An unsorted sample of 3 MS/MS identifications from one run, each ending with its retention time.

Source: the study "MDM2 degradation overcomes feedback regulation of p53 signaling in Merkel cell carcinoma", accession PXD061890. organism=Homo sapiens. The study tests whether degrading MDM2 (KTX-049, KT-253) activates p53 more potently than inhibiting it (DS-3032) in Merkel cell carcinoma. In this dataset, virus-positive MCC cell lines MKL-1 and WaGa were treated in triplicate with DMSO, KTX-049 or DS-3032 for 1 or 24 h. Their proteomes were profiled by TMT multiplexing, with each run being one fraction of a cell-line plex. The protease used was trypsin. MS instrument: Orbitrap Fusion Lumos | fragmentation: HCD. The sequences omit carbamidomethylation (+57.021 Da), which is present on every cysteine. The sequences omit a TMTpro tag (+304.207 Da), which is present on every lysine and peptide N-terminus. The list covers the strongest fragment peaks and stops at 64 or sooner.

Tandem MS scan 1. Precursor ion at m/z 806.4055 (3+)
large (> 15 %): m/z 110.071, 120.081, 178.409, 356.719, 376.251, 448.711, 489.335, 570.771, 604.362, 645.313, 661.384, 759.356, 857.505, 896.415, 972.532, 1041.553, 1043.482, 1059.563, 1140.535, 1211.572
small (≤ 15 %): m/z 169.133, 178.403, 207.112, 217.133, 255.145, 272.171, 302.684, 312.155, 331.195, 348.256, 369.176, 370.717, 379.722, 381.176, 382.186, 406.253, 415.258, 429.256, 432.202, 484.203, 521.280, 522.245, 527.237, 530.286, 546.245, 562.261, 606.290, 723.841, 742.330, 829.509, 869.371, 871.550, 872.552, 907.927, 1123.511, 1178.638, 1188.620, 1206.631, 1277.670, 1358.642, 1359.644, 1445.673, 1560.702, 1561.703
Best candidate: AIDGPVDSFAPFHNVNCPR
Posterior probability: 99%
Not ruled out: none
Peak assignments: y9 (1140.535), b4 (661.384), b3 (604.362), y6 (759.356), F immonium (120.081), y7 (896.415), y7^2+ (448.711), b2 (489.335), y10 (1211.572), b1 (376.251), y9^2+ (570.771), b8-H2O (1041.553), b7 (972.532), b8 (1059.563), y5 (645.313), b6 (857.505), H immonium (110.071), y8 (1043.482), y4 (546.245), b10 (1277.670), PVD internal (312.155), y2 (272.171), y10^2+ (606.290), b9 (1206.631), DGPV internal (369.176), y12 (1445.673), y11 M+1 (1359.644), y9-NH3 (1123.511), y13 M+1 (1561.703), y11 (1358.642), y2-NH3 (255.145), a6 (829.509), y8^2+ (522.245), PFH internal (382.186), y13 (1560.702), y3 (432.202), b9-H2O (1188.620), a9 (1178.638), y9-NH3^2+ (562.261), y6-NH3 (742.330), a1 (348.256)
RT: 48.2 min

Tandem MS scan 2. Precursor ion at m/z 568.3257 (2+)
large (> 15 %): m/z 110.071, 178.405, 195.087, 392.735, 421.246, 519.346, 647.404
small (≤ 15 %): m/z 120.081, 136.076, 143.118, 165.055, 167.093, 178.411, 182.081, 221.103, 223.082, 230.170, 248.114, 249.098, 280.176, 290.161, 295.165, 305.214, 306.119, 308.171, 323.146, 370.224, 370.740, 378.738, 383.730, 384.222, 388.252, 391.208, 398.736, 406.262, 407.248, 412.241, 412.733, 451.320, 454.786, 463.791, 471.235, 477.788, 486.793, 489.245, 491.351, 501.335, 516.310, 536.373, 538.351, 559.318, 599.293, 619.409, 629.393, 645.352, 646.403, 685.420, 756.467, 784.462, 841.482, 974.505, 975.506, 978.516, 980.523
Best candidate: TLQHGLY
Posterior probability: 98%
Not ruled out: none
Peak assignments: b3 (647.404), b5^2+ (421.246), H immonium (110.071), b4^2+ (392.735), b2 (519.346), HG internal (195.087), b1 (406.262), y4 (489.245), a3 (619.409), b4-NH3^2+ (384.222), b6^2+ (477.788), HGL internal (308.171), y1 (182.081), b5-NH3^2+ (412.733), a4 (756.467), b4-H2O^2+ (383.730), b4 (784.462), b5-H2O^2+ (412.241), a2 (491.351), HG-CO internal (167.093), b2-H2O (501.335), Y immonium (136.076), cleaved tag (305.214), b3-H2O (629.393), y4-H2O (471.235), prec-H2O^2+ (559.318), b5 (841.482), QHG internal (323.146), y2 (295.165)
RT: 15.3 min

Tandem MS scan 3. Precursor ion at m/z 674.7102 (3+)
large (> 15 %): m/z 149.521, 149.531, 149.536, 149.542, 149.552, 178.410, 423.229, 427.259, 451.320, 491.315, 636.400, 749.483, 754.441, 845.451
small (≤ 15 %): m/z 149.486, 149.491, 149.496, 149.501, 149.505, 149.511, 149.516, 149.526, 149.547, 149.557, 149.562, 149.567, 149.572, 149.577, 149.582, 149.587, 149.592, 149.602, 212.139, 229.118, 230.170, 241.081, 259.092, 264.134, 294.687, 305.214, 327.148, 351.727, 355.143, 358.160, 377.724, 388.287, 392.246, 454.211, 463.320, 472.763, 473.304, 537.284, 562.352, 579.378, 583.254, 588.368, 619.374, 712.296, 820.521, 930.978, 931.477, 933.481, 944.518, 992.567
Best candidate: SVPPCVEEALGQK
Posterior probability: 99%
Not ruled out: none
Peak assignments: b2 (491.315), y3 (636.400), y1 (451.320), b5 (845.451), y4 (749.483), y2 (579.378), PPCVEE internal (712.296), PPCVE internal (583.254), b6 (944.518), b1 (392.246), y3-NH3 (619.374), PPC internal (355.143), b2-H2O (473.304), y5 (820.521), VEE internal (358.160), a2 (463.320), cleaved tag (305.214), VPPC internal (454.211), y2-NH3 (562.352), b3 (588.368)
RT: 46.3 min